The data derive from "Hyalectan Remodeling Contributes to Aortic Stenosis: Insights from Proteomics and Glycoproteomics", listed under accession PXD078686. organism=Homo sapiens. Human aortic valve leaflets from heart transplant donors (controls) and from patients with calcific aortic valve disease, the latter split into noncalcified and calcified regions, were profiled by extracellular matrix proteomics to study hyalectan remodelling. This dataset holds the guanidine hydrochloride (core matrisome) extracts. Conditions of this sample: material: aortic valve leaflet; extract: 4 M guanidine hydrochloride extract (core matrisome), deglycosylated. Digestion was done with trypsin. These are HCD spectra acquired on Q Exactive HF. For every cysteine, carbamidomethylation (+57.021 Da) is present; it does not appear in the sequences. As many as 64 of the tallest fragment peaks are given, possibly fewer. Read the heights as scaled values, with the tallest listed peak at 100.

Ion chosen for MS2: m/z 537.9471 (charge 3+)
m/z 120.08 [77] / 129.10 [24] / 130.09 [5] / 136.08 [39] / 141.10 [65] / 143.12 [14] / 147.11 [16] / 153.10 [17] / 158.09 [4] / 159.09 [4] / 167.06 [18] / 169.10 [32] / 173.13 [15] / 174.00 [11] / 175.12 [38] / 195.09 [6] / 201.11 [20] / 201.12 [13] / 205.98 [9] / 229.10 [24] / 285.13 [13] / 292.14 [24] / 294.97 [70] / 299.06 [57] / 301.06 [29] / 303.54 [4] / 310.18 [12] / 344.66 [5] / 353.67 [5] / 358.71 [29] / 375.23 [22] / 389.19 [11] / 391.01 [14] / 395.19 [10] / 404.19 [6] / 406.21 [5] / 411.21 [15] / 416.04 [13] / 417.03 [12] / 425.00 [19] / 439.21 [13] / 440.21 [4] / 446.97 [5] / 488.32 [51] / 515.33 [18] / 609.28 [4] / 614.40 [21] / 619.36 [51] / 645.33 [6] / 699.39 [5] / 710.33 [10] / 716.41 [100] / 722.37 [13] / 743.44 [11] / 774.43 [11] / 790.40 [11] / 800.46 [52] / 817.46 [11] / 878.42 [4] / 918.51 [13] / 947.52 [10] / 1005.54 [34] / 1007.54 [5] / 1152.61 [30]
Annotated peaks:
imm. F: 120.08
a2: 141.10
y1-NH3: 158.09
b2: 169.10
int. LS-CO: 173.13
y1: 175.12
int. GH: 195.09
int. PM-CO: 201.11
int. LS: 201.12
int. PM: 229.10
int. HF: 285.13
int. PGH: 292.14
y6 2+: 358.71
y3: 375.23
b8-H2O 2+: 389.19
int. PGHF: 439.21
y4: 488.32
y5: 619.36
y11 2+: 645.33
y6-NH3: 699.39
y6: 716.41
y13 2+: 722.37
y7: 817.46
b9-H2O: 878.42
y8: 918.51
y9: 1005.54
y10: 1152.61
Candidate: APPGHFSTTPMLSLR
Match confidence: 0.99
Precursor error: -2.7 ppm; Bonds covered: 11 of 14; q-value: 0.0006; Protein: Fibronectin type III domain-containing protein 1 (FNDC1, Q4ZHG4); Protein positions: 1285-1299; Taxon: Homo sapiens; Observed mass: 1610.819 Da; Order taken from the database: A1-P2, P3-G4, S13-L14